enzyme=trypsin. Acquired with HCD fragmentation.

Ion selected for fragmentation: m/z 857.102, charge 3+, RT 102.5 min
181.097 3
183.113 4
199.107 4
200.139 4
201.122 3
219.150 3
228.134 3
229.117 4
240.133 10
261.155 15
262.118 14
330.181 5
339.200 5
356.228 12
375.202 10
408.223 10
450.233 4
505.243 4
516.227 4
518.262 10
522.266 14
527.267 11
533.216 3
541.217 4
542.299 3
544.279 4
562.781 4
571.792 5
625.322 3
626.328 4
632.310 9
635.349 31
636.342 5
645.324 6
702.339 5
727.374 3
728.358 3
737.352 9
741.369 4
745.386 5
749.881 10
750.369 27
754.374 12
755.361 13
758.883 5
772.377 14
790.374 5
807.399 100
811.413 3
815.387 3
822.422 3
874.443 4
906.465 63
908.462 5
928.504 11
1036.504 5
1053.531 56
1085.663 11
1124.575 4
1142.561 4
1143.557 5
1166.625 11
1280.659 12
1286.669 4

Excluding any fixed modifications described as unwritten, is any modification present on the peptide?
Modified: yes (deamidation on N18).

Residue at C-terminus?
K, that is, lysine.

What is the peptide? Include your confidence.
* QKVEGTEPTTAFNLFVGN[+0.9840]LNFNK: 0.99

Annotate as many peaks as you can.
181.10  int(PT-H2O)
199.11  int(PT)
200.14  int(NL-CO)
201.12  int(VE-CO)
228.13  int(NL)
229.12  int(VE)
240.13  b2-NH3+
261.16  y2+
262.12  int(FN)
339.20  b3-NH3+
356.23  b3+
375.20  int(FNL)
408.22  y3+
505.24  y4-NH3+
518.26  int(PTTAF)
522.27  y4+
527.27  y9++
542.30  b5+
562.78  b11-H2O++
571.79  b11++
625.32  b6-H2O+
632.31  y11-NH3++
635.35  y5+
645.32  b12++
702.34  b13++
741.37  y13-NH3++
749.88  y13++
750.37  y6+
754.37  b7-H2O+
755.36  b7-NH3+
758.88  b14++
772.38  b7+
790.37  y7-NH3+
807.40  y7+
906.47  y8+
1036.50  y9-NH3+
1053.53  y9+
1124.58  b11-H2O+
1142.56  b11+
1143.56  b11+ M+1
1166.63  y10+
1280.66  y11+